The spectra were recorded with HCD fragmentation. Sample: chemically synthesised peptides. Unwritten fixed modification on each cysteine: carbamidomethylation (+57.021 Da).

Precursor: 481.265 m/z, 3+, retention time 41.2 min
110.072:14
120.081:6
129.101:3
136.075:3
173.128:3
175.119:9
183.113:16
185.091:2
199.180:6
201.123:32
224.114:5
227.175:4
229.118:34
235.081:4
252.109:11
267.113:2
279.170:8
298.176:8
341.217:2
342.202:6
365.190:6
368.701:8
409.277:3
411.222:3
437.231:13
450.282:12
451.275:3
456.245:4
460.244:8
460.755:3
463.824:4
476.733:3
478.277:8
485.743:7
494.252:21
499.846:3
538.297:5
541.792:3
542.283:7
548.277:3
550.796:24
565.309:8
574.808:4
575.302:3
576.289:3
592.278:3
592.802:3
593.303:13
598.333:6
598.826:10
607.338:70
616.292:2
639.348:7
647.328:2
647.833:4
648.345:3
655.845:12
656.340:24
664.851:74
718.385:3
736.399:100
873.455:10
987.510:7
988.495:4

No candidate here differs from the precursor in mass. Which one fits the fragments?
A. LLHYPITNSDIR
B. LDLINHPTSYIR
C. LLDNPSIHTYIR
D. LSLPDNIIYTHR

Select B (LDLINHPTSYIR).

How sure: 99%
Assigned peaks:
m/z 175.119: y1
m/z 538.297: y4
m/z 639.348: y5
m/z 736.399: y6
m/z 368.701: y6^2+
m/z 873.455: y7
m/z 437.231: y7^2+
m/z 987.510: y8
m/z 494.252: y8^2+
m/z 550.796: y9^2+
m/z 607.338: y10^2+
m/z 664.851: y11^2+
m/z 229.118: b2
m/z 342.202: b3
m/z 718.385: y6-18
m/z 485.743: y8-17^2+
m/z 541.792: y9-18^2+
m/z 542.283: y9-17^2+
m/z 598.333: y10-18^2+
m/z 598.826: y10-17^2+
m/z 655.845: y11-18^2+
m/z 656.340: y11-17^2+
m/z 201.123: a2
m/z 199.180: int LI-28
m/z 224.114: int NH-28
m/z 227.175: int LI
m/z 252.109: int NH
m/z 341.217: int LIN
m/z 365.190: int INH
m/z 456.245: int DLIN
m/z 478.277: int LINH
m/z 110.072: Imm-H
m/z 136.075: Imm-Y